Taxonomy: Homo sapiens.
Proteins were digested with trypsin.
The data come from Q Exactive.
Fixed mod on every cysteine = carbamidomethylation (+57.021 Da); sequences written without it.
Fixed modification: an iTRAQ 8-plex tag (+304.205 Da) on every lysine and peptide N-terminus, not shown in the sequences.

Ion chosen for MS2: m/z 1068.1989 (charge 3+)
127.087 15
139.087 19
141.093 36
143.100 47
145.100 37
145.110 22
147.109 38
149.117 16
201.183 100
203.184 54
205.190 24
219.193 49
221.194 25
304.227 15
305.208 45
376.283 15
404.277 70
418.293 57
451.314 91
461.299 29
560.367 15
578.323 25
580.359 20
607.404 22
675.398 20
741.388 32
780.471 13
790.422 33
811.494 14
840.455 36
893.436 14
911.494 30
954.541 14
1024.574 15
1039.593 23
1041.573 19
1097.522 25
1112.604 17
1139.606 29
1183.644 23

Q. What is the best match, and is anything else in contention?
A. LCYVALDFEQEM(ox)ATVASSSSLEK, 0.99

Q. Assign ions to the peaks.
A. y1 (451.31) | y2 (580.36) | y4 (780.47) | y6 (954.54) | y7 (1041.57) | y8 (1112.60) | b1 (418.29) | b2 (578.32) | b3 (741.39) | b4 (840.46) | b5 (911.49) | b6 (1024.57) | b7 (1139.61)

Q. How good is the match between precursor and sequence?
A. Calculated m/z: 1068.2084; error: -8.9 ppm.

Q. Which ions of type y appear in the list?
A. y1, y2, y4, y6, y7 and y8.

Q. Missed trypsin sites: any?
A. None present.

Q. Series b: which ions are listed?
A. b1, b2, b3, b4, b5, b6 and b7.